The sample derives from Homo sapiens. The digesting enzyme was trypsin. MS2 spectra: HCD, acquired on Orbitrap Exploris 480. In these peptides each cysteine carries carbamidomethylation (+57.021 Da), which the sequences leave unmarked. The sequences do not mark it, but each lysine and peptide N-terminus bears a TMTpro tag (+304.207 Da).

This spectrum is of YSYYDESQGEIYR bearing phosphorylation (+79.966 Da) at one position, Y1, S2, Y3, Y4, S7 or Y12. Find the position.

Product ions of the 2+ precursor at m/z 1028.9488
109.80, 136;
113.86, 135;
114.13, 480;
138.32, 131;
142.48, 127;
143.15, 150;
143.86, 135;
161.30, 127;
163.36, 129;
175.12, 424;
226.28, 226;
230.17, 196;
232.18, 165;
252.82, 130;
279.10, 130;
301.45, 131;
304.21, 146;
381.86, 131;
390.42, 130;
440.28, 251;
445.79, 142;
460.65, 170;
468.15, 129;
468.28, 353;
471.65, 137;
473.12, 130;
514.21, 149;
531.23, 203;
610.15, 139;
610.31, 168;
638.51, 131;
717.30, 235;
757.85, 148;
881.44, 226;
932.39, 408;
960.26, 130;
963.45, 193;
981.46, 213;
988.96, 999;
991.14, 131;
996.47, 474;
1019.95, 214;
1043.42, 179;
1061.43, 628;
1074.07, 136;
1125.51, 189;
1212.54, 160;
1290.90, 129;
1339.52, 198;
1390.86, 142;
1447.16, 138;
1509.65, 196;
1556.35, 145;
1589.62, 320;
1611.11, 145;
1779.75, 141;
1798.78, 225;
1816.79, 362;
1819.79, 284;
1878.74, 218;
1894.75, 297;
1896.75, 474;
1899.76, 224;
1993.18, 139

The site is Y12: YSYYDESQGEIY[Phospho]R. Y12 fits y3 at 531.23, y5 at 717.30 and b7 at 1212.54; the alternative, S7, fails to. Y12 fits y7 at 932.39, b5 at 996.47 and y8 at 1061.43; the alternative, Y4, fails to. Localization to Y12 is in line with y7 at 932.39, b5 at 996.47 and y8 at 1061.43; localization to Y3 is not.

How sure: high
Matched peaks: y1 175.12, a1 440.28, b1 468.28, y3-NH3 514.21, y3 531.23, y5 717.30, b4 881.44, y7 932.39, b5 996.47, precursor-H2O 2+ 1019.95, y8-H2O 1043.42, y8 1061.43, b6 1125.51, b7 1212.54, y10 1339.52, y12 1589.62